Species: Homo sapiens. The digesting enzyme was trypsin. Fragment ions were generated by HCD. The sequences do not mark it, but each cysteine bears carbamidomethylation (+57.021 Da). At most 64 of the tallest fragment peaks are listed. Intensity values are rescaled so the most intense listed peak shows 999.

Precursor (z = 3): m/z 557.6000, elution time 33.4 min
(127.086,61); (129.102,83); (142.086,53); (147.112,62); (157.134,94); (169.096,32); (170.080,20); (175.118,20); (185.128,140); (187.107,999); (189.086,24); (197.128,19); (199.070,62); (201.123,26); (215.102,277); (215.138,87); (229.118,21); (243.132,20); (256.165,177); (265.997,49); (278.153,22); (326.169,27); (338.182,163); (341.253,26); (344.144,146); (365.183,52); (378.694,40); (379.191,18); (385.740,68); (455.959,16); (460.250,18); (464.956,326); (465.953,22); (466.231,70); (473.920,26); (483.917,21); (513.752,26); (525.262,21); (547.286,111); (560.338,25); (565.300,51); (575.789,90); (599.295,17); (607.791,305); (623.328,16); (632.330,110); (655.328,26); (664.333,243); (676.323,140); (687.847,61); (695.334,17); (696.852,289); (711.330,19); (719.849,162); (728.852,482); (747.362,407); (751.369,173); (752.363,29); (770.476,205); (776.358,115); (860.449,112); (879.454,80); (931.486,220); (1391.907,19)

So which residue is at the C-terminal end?
Lysine (K)

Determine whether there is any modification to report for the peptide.
Yes. Modification list: oxidation on M7.

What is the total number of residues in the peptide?
Residue count: 15.

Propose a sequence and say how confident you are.
DVELTSM[Oxidation]KGEVTSMK
Confidence: 90%

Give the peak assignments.
129.102	y1-H2O
147.112	y1
187.107	a2
189.086	TS internal
197.128	LT-H2O internal
201.123	VT internal
215.102	b2
215.138	LT internal
229.118	VE internal
243.132	EL internal
278.153	y2
344.144	b3
365.183	y3
466.231	y4
513.752	y9 2+
547.286	y5-H2O
565.300	y5
575.789	y11-CH4SO 2+
607.791	y11 2+
632.330	y12-CH4SO 2+
655.328	y12-H2O 2+
664.333	y12 2+
676.323	y6-H2O
696.852	y13-CH4SO 2+
719.849	y13-H2O 2+
728.852	y13 2+
751.369	y7
879.454	y8

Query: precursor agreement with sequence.
The error is -7.2 ppm, given a calculated m/z of 557.6040.

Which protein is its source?
E3 ubiquitin-protein ligase CCNB1IP1 (CCNB1IP1, Q9NPC3), residues 133 to 147.

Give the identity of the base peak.
Identity of m/z 187.107: a2 - the first 2 residues (DV), charge 1+, minus CO.

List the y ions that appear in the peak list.
y1, y2, y3, y4, y5, y7, y8, y9, y11, y12 and y13.